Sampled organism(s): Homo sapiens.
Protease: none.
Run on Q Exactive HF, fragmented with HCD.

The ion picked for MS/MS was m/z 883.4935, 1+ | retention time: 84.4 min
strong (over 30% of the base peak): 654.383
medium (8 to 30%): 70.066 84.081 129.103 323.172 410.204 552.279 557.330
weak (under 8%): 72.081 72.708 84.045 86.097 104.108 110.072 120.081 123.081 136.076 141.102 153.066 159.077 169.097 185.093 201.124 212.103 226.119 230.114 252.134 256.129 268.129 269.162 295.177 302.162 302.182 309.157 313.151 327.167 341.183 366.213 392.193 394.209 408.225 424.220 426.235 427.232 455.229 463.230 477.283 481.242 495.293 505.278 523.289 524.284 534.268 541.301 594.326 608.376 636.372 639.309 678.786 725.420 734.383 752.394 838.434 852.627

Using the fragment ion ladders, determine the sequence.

With a charge of 1+, the precursor at m/z 883.4935 amounts to 882.486 Da as a neutral molecule.

y series, C-terminal end first, starting from the mass of water plus a proton (19.018):
y ion 557.330: +538.312 = a gap, not read here
y ion 654.383: +97.053 = P
y ion 725.420: +71.037 = A
From the final y ion to the whole peptide (MH+): 158.07 = a gap that fits A + S, or G + T (order open)

With a proton (1.007) as the starting point, the b ladder from the N-terminus reads:
b2 159.077: +158.070 = a gap that fits A + S, or G + T (order open)
b3 230.114: +71.037 = A
b4 327.167: +97.053 = P
b5 424.220: +97.053 = P
b6 481.242: +57.022 = G
b7 552.279: +71.037 = A
b8 639.309: +87.030 = S
b9 752.394: +113.085 = L/I
MH+ minus water minus the last b ion: 113.09 = L/I

So far the sequence reads [158.070]APPGASLL, with masses in place of the unread parts. Read L as L or I.

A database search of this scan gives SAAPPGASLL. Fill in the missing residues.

SA accounts for the 158.070 gap (calc. 158.069).
Whole peptide: calculated 882.481 Da, measured 882.486.

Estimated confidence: 0.99
Peak labels: 70.07 imm(P), 86.10 imm(L/I), 141.10 int AP-CO, 159.08 b2, 169.10 int AP, 201.12 int SL, 226.12 int PGA, 230.11 b3, 252.13 int PPG, 313.15 int PGAS, 323.17 int APPG, 327.17 b4, 410.20 int PPGAS, 424.22 b5, 426.24 int PGASL, 463.23 b6-H2O, 481.24 b6, 523.29 int PPGASL, 524.28 a7, 534.27 b7-H2O, 552.28 b7, 557.33 y6, 636.37 y7-H2O, 639.31 b8, 654.38 y7, 725.42 y8, 734.38 b9-H2O, 752.39 b9